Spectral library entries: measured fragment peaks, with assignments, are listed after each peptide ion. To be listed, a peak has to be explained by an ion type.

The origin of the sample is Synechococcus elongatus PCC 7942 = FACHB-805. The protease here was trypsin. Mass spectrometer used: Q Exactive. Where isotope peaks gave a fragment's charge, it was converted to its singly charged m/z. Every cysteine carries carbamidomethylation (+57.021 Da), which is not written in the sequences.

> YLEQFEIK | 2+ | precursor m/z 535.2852
	'120.081','18' (immonium F)
	'129.102','6' (y1-H2O)
	'130.086','4' (y1-NH3)
	'136.076','100' (immonium Y)
	'147.113','8' (y1)
	'249.160','38' (a2)
	'260.196','6' (y2)
	'277.154','7' (b2)
	'387.167','6' (internal-EQF-H2O)
	'405.174','4' (internal-EQF)
	'793.407','19' (y6)
	'906.497','7' (y7)
Probability: 90%